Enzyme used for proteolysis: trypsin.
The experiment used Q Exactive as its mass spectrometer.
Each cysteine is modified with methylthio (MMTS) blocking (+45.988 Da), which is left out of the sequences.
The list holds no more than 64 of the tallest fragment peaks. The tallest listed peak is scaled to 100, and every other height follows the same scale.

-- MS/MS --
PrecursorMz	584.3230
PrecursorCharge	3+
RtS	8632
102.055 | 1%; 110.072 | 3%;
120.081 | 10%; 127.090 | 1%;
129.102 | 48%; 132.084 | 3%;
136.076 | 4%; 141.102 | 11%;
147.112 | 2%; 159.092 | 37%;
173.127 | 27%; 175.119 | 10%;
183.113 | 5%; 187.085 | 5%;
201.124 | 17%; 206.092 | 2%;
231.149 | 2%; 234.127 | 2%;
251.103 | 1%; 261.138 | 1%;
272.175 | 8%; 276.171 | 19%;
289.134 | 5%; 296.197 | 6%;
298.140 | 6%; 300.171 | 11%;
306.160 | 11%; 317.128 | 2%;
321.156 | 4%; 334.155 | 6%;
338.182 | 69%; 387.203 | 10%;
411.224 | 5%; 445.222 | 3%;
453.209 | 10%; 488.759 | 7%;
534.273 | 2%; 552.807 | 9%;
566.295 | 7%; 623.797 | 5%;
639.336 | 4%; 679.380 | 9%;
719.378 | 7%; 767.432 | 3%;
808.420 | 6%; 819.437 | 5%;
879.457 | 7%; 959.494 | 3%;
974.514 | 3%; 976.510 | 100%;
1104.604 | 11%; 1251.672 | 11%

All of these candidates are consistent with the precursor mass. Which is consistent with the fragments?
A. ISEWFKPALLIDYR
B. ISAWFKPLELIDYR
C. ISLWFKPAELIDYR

Best fit: C
b and y ions that find a matching peak: 8 for A, 8 for B and 15 for C.

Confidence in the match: almost certain
Marked peaks:
175.119  y1
338.182  y2
453.209  y3
566.295  y4
679.380  y5
808.420  y6
879.457  y7
976.510  y8
488.759  y8 2+
1104.604  y9
552.807  y9 2+
1251.672  y10
719.378  y11 2+
819.437  y13 2+
201.124  b2
321.156  y2-NH3
183.113  b2-H2O
296.197  b3-H2O
173.127  a2
272.175  internal LW-CO
276.171  internal FK
298.140  internal PAE
300.171  internal LW
306.160  internal WF-CO
334.155  internal WF
387.203  internal SLW
411.224  internal PAEL
534.273  internal SLWF
639.336  internal PAELID
102.055  imm. E
120.081  imm. F
136.076  imm. Y
159.092  imm. W